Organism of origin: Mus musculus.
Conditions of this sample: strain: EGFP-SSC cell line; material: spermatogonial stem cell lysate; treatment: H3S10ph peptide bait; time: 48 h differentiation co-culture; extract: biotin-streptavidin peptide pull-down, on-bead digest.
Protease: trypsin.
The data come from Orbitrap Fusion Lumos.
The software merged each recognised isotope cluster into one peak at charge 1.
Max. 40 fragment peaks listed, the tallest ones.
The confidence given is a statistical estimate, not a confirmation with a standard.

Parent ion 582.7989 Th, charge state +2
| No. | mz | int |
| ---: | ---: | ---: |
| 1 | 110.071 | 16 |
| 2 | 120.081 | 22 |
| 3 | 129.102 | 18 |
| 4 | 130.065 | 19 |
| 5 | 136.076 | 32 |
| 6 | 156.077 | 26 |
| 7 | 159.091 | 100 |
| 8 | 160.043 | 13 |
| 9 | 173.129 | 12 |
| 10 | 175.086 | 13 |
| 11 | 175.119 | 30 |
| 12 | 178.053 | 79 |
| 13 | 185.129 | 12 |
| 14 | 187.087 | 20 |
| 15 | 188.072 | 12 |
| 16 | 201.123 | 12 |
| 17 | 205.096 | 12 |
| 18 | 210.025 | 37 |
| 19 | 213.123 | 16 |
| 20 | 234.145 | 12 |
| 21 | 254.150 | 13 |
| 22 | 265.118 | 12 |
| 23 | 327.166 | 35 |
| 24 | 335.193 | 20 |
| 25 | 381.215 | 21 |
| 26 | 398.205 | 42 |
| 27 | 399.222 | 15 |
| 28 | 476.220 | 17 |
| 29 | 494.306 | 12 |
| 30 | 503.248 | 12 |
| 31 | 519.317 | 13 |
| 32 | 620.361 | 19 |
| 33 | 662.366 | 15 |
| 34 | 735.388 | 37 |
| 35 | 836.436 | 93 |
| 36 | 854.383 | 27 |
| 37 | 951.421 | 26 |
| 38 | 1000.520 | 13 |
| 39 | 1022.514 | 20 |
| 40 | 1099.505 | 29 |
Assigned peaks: 234.145 (y2), 335.193 (y3), 519.317 (y5), 620.361 (y6), 735.388 (y7), 836.436 (y8), 1022.514 (y9), 129.102 (y1-H2O), 503.248 (y9-NH3²⁺), 159.091 (Imm-W)
Possible sequences:
#1 AAWTDTALTSK (confidence 0.99)
Modifications: none
Chemical formula: C51H81N13O18
Theoretical neutral mass: 1163.5823 Da
Mass error: +0.9 ppm
Explained intensity: 34%
Backbone bonds with an ion: 7 of 10
Neutral mass: 1163.583 Da
Residues the ladder does not order: A7-L8, S10-K11